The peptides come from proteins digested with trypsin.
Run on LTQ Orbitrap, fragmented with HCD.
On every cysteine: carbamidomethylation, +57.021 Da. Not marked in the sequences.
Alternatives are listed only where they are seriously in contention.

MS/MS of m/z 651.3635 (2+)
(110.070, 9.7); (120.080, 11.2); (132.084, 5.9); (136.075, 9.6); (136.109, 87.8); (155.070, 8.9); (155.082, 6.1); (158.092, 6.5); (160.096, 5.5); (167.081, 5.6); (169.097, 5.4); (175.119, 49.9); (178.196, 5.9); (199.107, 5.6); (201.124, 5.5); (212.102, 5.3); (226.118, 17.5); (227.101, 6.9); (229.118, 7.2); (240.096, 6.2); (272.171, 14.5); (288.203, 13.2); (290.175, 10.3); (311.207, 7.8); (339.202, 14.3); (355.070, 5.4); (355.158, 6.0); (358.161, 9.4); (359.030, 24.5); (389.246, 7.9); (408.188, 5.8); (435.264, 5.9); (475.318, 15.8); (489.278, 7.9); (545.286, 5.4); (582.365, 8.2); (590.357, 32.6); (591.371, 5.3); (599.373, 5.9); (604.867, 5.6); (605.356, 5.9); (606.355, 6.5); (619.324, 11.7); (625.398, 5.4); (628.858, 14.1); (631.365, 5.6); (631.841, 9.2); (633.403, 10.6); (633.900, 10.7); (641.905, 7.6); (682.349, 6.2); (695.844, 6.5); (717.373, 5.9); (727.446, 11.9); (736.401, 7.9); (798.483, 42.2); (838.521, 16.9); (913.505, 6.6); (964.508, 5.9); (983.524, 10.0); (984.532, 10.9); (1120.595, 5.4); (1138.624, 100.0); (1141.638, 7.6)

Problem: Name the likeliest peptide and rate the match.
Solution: (me2+4)-MGPADAPSALALR
Estimated confidence: 0.90
Could also be: none in contention

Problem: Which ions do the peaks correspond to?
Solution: a1 = 136.109, internal GP = 155.082, y1-NH3 = 158.092, internal PA = 169.097, y1 = 175.119, internal GPA = 226.118, y2 = 288.203, internal PADA = 355.158, y7 = 727.446, y8 = 798.483, y9 = 913.505, y12 = 1138.624

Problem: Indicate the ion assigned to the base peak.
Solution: m/z 1138.624 = y12; the last 12 residues (GPADAPSALALR), charge 1+.

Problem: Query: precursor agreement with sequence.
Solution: Taking 651.3628 as the calculated m/z, the error equals +1.0 ppm.

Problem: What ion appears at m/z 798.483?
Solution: You are looking at y8 at m/z 798.483, which corresponds to the last 8 residues (APSALALR), charge 1+.